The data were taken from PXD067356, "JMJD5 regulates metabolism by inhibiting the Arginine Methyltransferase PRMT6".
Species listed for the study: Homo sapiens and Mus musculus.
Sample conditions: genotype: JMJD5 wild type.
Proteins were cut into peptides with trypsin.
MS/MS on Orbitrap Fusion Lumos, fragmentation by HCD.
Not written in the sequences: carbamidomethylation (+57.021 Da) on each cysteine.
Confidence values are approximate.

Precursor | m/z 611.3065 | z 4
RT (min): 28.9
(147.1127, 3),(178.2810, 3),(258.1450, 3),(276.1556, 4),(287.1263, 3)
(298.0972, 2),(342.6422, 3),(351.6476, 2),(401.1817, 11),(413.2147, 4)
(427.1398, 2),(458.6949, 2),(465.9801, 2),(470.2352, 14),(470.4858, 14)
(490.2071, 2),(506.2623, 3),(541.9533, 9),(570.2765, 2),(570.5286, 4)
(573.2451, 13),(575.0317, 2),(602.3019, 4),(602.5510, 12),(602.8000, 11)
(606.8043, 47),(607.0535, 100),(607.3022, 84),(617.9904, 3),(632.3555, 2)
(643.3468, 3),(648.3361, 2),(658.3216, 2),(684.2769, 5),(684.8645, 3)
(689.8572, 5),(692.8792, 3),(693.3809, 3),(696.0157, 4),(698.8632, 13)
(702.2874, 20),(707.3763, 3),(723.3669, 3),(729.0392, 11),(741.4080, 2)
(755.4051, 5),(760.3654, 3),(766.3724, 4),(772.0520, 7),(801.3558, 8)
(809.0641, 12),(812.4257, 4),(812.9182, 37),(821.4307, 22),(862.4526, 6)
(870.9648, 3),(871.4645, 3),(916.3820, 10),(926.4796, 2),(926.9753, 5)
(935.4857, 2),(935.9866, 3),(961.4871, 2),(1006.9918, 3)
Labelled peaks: 147.1127 y1; 258.1450 y2-H2O; 276.1556 y2; 287.1263 y4++; 298.0972 int. CH; 342.6422 y5-H2O++; 351.6476 y5++; 401.1817 y6++; 413.2147 y3; 427.1398 int. ECH; 458.6949 y7++; 573.2451 y4; 606.8043 precursor-H2O++++; 607.0535 precursor-NH3++++; 607.3022 precursor-NH3++++ M+1; 648.3361 b11-NH3++; 658.3216 y16+++; 684.2769 y5-H2O; 696.0157 y17+++; 698.8632 b12-NH3++; 702.2874 y5; 707.3763 b12++; 729.0392 y18+++; 755.4051 b13-NH3++; 772.0520 y19+++; 801.3558 y6; 812.4257 b14-H2O++; 812.9182 b14-NH3++; 821.4307 b14++; 862.4526 b15-NH3++; 870.9648 b15++; 871.4645 b15++ M+1; 916.3820 y7; 926.4796 b16-H2O++; 926.9753 b16-NH3++; 935.4857 b16++; 935.9866 b16++ M+1; 1006.9918 b17-NH3++
Rank 1: QEVLSLRRENSTLDVECHEK
Conf.: high
Modifications: only the fixed ones
Elemental formula: C100H168N32O37S
Precursor error: +0.0 ppm
Intensity explained: 78%
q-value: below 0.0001
Organism: Homo sapiens
Observed mass: 2441.197 Da
Order not fixed by the main ion series: S5-T12